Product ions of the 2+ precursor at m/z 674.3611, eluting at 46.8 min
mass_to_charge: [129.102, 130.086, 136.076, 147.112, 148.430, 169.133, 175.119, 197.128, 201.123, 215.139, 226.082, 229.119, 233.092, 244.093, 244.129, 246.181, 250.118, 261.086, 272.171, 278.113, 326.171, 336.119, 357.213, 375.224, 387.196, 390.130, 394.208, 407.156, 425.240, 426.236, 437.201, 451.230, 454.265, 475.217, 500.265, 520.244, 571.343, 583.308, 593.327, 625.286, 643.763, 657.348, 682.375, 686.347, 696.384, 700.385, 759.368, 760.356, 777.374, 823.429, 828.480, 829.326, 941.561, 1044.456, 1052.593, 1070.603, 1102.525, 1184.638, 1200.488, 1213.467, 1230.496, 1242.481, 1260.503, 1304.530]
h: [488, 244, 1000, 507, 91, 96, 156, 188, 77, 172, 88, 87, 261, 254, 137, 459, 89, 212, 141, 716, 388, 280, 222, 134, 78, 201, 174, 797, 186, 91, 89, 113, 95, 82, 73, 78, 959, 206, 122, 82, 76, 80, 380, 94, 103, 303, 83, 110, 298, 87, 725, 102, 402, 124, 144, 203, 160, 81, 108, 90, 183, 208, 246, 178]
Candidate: YNEIKEPVEVK
Match probability: 0.99
Other contenders: none
Precursor error: -0.4 ppm | Matched intensity: 72% | Bonds covered: 9 of 10 | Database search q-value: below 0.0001 | Protein: CHK kinase-like domain-containing protein (g.11591, A0A1B6FYP0) | Location: 252-262 | Measured neutral mass: 1346.708 Da | Order not shown by the fragments: P7-V8
Peaks accounted for:
129.102 → y1-H2O
130.086 → y1-NH3
136.076 → Imm-Y
147.112 → y1
169.133 → internal-PV-CO
197.128 → internal-PV
201.123 → internal-VE-CO
226.082 → internal-NE-H2O
229.119 → internal-VE
244.093 → internal-NE
246.181 → y2
250.118 → a2
261.086 → b2-NH3
278.113 → b2
326.171 → internal-EPV
357.213 → y3-H2O
375.224 → y3
390.130 → b3-NH3
407.156 → b3
425.240 → internal-PVEV
454.265 → internal-KEPV
520.244 → b4
571.343 → y5
682.375 → y6-H2O
700.385 → y6
759.368 → b6-H2O
760.356 → b6-NH3
777.374 → b6
828.480 → y7
941.561 → y8
1052.593 → y9-H2O
1070.603 → y9
1102.525 → b9
1184.638 → y10

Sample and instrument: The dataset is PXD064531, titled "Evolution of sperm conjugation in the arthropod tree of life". Sample conditions: organism: Cuerna striata; material: spermatostyles (pooled from several males); extract: SDS-PAGE gel slice, in-gel tryptic digest; fraction: gel slice 4. Digested with trypsin. The peptides were measured on Orbitrap Fusion Lumos.